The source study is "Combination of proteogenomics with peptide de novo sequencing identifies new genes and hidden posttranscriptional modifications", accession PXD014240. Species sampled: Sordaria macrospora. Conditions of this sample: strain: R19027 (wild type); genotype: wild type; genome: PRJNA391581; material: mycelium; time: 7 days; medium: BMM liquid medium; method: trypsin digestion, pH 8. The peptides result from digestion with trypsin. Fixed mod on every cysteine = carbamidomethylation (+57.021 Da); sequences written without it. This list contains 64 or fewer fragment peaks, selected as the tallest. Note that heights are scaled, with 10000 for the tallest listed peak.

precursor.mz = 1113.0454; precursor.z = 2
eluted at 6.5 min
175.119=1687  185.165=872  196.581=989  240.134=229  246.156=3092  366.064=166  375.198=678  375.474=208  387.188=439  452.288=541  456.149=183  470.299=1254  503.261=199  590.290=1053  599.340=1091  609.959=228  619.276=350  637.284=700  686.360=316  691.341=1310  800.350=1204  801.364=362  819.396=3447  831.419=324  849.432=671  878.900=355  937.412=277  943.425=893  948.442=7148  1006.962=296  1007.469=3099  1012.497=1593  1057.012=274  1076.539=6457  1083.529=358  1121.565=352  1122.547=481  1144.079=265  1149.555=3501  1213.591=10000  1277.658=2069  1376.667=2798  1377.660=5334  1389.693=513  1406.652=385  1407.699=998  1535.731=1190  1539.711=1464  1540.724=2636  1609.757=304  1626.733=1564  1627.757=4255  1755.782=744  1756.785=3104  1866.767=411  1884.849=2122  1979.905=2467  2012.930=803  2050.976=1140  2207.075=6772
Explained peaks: y1 = 175.119, a2 = 185.165, y2 = 246.156, y3 = 375.198, int KEE = 387.188, b4-H2O = 452.288, b4 = 470.299, y4 = 503.261, y5 = 590.290, b5 = 599.340, b6 = 686.360, y6 = 691.341, y7 = 819.396, b7-H2O = 831.419, b7 = 849.432, y8 = 948.442, y16++ = 1006.962, b8 = 1012.497, y9 = 1076.539, a9 = 1121.565, b9 = 1149.555, y10 = 1213.591, b10 = 1277.658, y11 = 1376.667, b11-NH3 = 1389.693, y12 = 1539.711, y12 isotope = 1540.724, y13 = 1626.733, y14 = 1755.782, y15 = 1884.849, b16 = 1979.905, y16 = 2012.930, b17 = 2050.976
Assignment: LVKEESYYHKEQTSQEAR, 99%
PTMs: none
Elemental formula: C96H149N27O34
Mass error: +0.1 ppm
Explained intensity: 66%
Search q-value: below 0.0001
Organism: Sordaria macrospora
Neutral mass: 2224.076 Da
Stretches of unproven order: L1-V2